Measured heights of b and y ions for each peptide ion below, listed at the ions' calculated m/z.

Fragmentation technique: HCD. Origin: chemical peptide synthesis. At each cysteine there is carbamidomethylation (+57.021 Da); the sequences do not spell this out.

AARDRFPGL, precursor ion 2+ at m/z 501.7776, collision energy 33
132.102,34 "y1+"
143.081,17 "b2+"
285.659,53 "b5++"
286.176,100 "y3+"
299.183,12 "b3+"
359.193,32 "b6++"
407.720,6 "b7++"
414.210,32 "b4+"
430.741,7 "y7++"
433.245,15 "y4+"
436.230,10 "b8++"
466.259,5 "y8++"
570.311,8 "b5+"
589.346,40 "y5+"
704.373,49 "y6+"
871.453,7 "b8+"

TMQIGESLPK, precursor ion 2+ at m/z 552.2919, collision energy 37
147.113,12 "y1+"
233.095,18 "b2+"
244.166,100 "y2+"
357.250,8 "y3+"
361.154,16 "b3+"
372.219,1 "y7++"
444.282,15 "y4+"
474.238,1 "b4+"
573.324,3 "y5+"
630.346,44 "y6+"
743.430,29 "y7+"
871.488,15 "y8+"
1002.529,2 "y9+"

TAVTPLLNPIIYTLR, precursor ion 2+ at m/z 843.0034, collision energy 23
173.092,13 "b2+"
175.119,11 "y1+"
272.160,27 "b3+"
373.208,56 "b4+"
389.251,5 "y3+"
438.271,5 "y7++"
552.314,11 "y4+"
583.345,9 "b6+"
656.903,100 "y11++"
665.398,4 "y5+"
696.429,16 "b7+"
707.427,62 "y12++"
756.961,5 "y13++"
810.472,11 "b8+"
875.535,32 "y7+"
989.578,32 "y8+"
1102.662,14 "y9+"
1312.799,82 "y11+"
1413.846,13 "y12+"

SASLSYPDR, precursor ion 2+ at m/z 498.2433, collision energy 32
159.076,28 "b2+"
175.119,15 "y1+"
246.108,19 "b3+"
275.635,1 "y4++"
290.146,1 "y2+"
319.151,1 "y5++"
359.193,1 "b4+"
375.693,1 "y6++"
387.199,29 "y3+"
446.225,1 "b5+"
550.262,27 "y4+"
637.294,100 "y5+"
750.378,20 "y6+"
821.368,1 "b8+"
837.410,47 "y7+"
908.447,1 "y8+"

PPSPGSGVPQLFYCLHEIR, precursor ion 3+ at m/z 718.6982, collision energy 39
175.119,27 "y1+"
195.113,9 "b2+"
277.656,7 "y4++"
282.145,23 "b3+"
288.203,41 "y2+"
334.198,2 "y5++"
379.198,2 "b4+"
414.213,6 "y6++"
417.246,16 "y3+"
436.219,3 "b5+"
495.745,5 "y7++"
523.251,4 "b6+"
554.305,33 "y4+"
569.279,3 "y8++"
580.273,26 "b7+"
625.821,1 "y9++"
667.389,21 "y5+"
679.341,100 "b8+"
738.377,4 "y11++"
776.394,2 "b9+"
827.419,30 "y6+"
888.448,1 "y15++"
904.452,27 "b10+"
990.483,35 "y7+"
990.488,35 "b18++"
1017.536,6 "b11+"
1137.551,29 "y8+"
1164.605,1 "b12+"
1250.635,14 "y9+"
1378.694,3 "y10+"
1475.746,9 "y11+"